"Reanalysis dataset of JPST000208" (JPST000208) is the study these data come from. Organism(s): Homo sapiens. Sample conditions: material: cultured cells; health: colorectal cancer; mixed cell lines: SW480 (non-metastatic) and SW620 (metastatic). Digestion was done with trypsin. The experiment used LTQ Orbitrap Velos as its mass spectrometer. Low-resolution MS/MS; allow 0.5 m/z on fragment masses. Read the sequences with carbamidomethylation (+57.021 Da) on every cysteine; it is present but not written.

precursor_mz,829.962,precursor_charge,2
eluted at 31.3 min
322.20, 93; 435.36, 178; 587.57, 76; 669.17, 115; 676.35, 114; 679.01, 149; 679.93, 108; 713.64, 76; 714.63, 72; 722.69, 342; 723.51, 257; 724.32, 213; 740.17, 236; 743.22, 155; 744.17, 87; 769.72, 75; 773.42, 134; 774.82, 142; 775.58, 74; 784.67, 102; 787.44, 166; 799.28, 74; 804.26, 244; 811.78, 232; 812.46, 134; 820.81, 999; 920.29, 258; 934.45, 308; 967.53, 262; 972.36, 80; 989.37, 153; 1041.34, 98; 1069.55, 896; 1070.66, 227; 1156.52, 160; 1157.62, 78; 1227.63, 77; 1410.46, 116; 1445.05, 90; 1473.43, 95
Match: ITGCASPGKTVTIVVR (probable)
Modified residues: only the fixed ones; Chemical formula: C71H127N21O22S; Protein match: T-complex protein 1 subunit delta (CCT4, P50991); Species: Homo sapiens
Peak annotations:
669.17: b7-H2O
722.69: y14^2
773.42: y15^2
787.44: y7
820.81: precursor-H2O^2
972.36: y9
1069.55: y10
1070.66: y10+i
1156.52: y11 or b12-NH3
1227.63: y12